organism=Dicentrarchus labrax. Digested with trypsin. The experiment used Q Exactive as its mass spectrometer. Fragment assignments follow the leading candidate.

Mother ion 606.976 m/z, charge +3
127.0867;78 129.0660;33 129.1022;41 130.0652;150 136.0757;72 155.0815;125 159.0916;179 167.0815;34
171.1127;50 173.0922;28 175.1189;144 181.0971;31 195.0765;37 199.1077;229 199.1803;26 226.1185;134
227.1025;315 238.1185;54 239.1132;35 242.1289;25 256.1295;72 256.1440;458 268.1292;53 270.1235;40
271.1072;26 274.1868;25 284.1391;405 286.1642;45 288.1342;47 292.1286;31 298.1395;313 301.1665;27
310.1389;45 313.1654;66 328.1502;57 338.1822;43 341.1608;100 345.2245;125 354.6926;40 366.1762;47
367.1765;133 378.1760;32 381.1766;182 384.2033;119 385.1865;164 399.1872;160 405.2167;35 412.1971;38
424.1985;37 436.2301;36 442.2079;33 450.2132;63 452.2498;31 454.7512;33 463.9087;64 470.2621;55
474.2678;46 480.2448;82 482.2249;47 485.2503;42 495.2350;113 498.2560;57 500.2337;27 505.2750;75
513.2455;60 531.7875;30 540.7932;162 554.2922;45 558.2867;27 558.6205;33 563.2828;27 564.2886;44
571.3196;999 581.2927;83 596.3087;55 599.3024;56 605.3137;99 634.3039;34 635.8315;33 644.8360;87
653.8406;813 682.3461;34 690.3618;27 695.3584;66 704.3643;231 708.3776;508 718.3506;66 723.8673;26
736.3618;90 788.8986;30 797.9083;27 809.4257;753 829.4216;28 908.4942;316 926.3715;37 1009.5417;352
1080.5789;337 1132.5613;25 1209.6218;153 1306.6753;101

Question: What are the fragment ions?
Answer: 127.0867 GP-CO internal; 129.0660 b2; 155.0815 GP internal; 159.0916 imm(W); 171.1127 AV internal; 173.0922 AT internal; 175.1189 y1; 181.0971 TP-H2O internal; 199.1077 TP internal; 226.1185 b3; 227.1025 PE internal; 239.1132 TH internal; 256.1440 PW-CO internal; 270.1235 WT-H2O internal; 274.1868 y2; 284.1391 PW internal; 286.1642 y5²⁺; 288.1342 WT internal; 298.1395 PEA internal; 310.1389 TPE-H2O internal; 328.1502 TPE internal; 338.1822 VTH internal; 341.1608 GPW internal; 345.2245 y3; 354.6926 y6²⁺; 367.1765 PWT-H2O internal; 384.2033 a4; 385.1865 PWT internal; 399.1872 TPEA internal; 405.2167 y7²⁺; 412.1971 b4; 442.2079 GPWT internal; 454.7512 y8²⁺; 474.2678 y4; 485.2503 a5; 495.2350 b5-H2O; 498.2560 PEATV internal; 505.2750 y9²⁺; 513.2455 b5; 531.7875 y10-H2O²⁺; 540.7932 y10²⁺; 554.2922 y5-NH3; 564.2886 y15³⁺; 571.3196 y5; 596.3087 y11-H2O²⁺; 599.3024 PEATVT internal; 605.3137 y11²⁺; 644.8360 y12-H2O²⁺; 653.8406 y12²⁺; 690.3618 y6-H2O; 695.3584 y13-H2O²⁺; 704.3643 y13²⁺; 708.3776 y6; 788.8986 y14-NH3²⁺; 809.4257 y7; 908.4942 y8; 1009.5417 y9; 1080.5789 y10; 1209.6218 y11; 1306.6753 y12

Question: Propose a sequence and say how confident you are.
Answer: AGPWTPEATVTHPEAVR - near certain, 99%